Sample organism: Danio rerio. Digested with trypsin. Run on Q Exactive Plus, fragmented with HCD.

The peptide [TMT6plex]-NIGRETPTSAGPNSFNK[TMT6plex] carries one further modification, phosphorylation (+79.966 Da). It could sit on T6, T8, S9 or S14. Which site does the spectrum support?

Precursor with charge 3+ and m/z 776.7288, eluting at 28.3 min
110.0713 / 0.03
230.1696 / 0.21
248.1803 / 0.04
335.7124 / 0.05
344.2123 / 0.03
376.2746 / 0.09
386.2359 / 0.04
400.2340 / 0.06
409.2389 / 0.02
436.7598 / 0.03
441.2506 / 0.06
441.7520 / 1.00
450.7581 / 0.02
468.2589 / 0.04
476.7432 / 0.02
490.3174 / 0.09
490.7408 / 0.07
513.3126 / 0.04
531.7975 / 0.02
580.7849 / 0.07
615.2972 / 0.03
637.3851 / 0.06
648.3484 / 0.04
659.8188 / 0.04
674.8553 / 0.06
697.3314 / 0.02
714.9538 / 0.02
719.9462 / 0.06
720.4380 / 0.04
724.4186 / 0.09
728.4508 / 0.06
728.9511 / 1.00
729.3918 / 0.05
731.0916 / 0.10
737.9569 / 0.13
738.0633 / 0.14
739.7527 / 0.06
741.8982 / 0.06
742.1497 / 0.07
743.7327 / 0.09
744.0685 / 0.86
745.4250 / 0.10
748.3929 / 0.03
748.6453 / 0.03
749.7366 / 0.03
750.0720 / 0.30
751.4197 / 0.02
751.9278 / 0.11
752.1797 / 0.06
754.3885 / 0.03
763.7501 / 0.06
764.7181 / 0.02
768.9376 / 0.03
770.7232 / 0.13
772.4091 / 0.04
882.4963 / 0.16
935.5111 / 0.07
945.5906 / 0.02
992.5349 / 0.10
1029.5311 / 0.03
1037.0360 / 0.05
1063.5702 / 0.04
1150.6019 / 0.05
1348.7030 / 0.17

A modification at T6 accounts for b6^2 at 490.7408, y11^2 at 674.8553 and y11 at 1348.7030, whereas one at T8 does not. b6^2 at 490.7408, y11^2 at 674.8553 and y11 at 1348.7030 can be explained by T6 but not by S9. Take y4 at 724.4186, y7 at 992.5349 and y11 at 1348.7030: this evidence fits T6 and not S14. The peptide is [TMT6plex]-NIGRET[Phospho]PTSAGPNSFNK[TMT6plex], with the modification on T6.

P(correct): 99%
Explained peaks: 230.1696 (whole tag); 335.7124 (b4^2); 344.2123 (b1); 376.2746 (y1); 400.2340 (b5^2); 441.7520 (b6-H3PO4^2); 468.2589 (y6^2); 490.3174 (y2); 490.7408 (b6^2); 580.7849 (b8-H2O^2); 637.3851 (y3); 648.3484 (b11-H3PO4^2); 659.8188 (b10-H2O^2); 674.8553 (y11^2); 697.3314 (b11^2); 724.4186 (y4); 744.0685 (precursor-H3PO4^3); 770.7232 (precursor-H2O^3); 882.4963 (b6-H3PO4); 935.5111 (y6); 992.5349 (y7); 1063.5702 (y8); 1150.6019 (y9); 1348.7030 (y11)